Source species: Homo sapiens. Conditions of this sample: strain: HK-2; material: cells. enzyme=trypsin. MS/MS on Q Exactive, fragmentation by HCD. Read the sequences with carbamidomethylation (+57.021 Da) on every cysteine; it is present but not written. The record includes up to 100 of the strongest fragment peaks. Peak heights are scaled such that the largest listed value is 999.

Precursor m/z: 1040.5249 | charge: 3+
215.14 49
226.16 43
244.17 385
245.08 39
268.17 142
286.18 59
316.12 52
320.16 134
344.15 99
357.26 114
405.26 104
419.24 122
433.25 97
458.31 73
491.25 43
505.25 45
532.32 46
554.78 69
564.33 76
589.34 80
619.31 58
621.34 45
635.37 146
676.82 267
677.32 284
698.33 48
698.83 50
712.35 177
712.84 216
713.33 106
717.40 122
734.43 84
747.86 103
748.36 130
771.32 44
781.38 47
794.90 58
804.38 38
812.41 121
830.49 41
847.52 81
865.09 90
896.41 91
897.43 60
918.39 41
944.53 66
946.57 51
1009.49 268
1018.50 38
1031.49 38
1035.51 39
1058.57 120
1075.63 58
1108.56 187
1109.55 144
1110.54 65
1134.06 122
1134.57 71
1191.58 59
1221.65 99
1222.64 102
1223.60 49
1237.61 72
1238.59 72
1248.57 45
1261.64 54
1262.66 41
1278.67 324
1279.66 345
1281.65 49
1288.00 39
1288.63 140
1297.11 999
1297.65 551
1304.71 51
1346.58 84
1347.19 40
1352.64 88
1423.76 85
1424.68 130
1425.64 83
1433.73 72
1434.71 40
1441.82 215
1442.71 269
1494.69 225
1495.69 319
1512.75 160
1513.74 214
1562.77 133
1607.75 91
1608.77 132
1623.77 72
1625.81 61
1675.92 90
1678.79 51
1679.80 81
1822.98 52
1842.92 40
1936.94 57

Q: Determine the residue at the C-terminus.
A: Lysine, symbol K.

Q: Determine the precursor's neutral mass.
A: The m/z less the proton mass (1.00728), all multiplied by 3, is 3118.553 Da.

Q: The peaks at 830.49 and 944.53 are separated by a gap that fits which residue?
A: Peak-to-peak difference 114.04; matches asparagine (N), residue mass 114.04.

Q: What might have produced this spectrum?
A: ADIIHACDIVEDAAIAYGYNNIQMTLPK, confident, 99%

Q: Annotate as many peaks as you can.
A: y2 at 244.17, y3 at 357.26, y5 at 589.34, y6 at 717.40, y7 at 830.49, y8 at 944.53, y9 at 1058.57, y10 at 1221.65, y11 at 1278.67, y13 at 1512.75, y14 at 1625.81, b6 at 621.34, b7 at 781.38, b8 at 896.41, b9 at 1009.49, b9^2 at 505.25, b10 at 1108.56, b10^2 at 554.78, b11 at 1237.61, b11^2 at 619.31, b12 at 1352.64, b12^2 at 676.82, b14 at 1494.69, b15 at 1607.75, b15^2 at 804.38, b16 at 1678.79, b19^2 at 1031.49, y2-H2O at 226.16, y11-NH3 at 1261.64, y12-NH3 at 1424.68, y12-H2O^2 at 712.35, y12-NH3^2 at 712.84, y13-H2O^2 at 747.86, y13-NH3^2 at 748.36, int. EDA at 316.12, int. VED at 344.15, int. AIAY at 419.24, b12^2 M+1 at 677.32, b14 M+1 at 1495.69, y13 M+1 at 1513.74, b15 M+1 at 1608.77, b16 M+1 at 1679.80

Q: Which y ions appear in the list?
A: y2, y3, y5, y6, y7, y8, y9, y10, y11, y13 and y14.

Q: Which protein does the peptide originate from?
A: Phenylalanine--tRNA ligase beta subunit (FARSB, Q9NSD9), residues 356 to 383.

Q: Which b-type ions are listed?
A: b6, b7, b8, b9, b10, b11, b12, b14, b15, b16 and b19.

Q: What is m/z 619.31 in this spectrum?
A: The identity of the m/z 619.31 peak is b11^2: the first 11 residues (ADIIHACDIVE), charge 2+.